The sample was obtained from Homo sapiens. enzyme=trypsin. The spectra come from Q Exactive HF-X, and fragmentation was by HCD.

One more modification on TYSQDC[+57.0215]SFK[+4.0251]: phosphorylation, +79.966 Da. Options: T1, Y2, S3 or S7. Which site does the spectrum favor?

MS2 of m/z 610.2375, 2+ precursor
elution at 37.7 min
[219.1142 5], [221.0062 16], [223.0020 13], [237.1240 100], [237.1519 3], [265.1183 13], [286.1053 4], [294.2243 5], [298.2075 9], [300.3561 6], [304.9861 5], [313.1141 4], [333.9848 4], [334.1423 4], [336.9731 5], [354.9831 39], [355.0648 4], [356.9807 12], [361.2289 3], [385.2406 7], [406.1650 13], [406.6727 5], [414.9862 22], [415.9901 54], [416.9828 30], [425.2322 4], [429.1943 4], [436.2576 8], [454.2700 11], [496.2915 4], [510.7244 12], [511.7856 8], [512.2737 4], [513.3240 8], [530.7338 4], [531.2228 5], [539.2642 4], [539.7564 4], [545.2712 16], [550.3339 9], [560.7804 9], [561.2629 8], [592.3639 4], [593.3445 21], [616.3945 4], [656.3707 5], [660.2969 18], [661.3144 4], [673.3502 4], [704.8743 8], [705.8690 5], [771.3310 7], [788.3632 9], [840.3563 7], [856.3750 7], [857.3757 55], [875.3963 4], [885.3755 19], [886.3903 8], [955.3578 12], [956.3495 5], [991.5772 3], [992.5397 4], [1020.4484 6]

Supporting ion data: b(2) at 265.1183 and y(7) at 955.3578. Fit: S3, not Y2. ion(s): b(2) at 265.1183 and y(7) at 955.3578 | fits: S3 | does not fit: T1. The fragment evidence, y(4) at 545.2712, y(5) at 660.2969 and y(6) at 788.3632, agrees with S3 but not with S7. Position of the modification: S3. Written out: TYS[+79.9663]QDC[+57.0215]SFK[+4.0251].

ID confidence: secure, 99%
Ion assignments: [(237.1240, "a(2)"), (265.1183, "b(2)"), (298.2075, "y(2)"), (334.1423, "b(3)-H3PO4"), (385.2406, "y(3)"), (429.1943, "y(7)-H3PO4++"), (510.7244, "y(8)-H3PO4++"), (545.2712, "y(4)"), (660.2969, "y(5)"), (771.3310, "y(6)-NH3"), (788.3632, "y(6)"), (857.3757, "y(7)-H3PO4"), (955.3578, "y(7)"), (1020.4484, "y(8)-H3PO4")]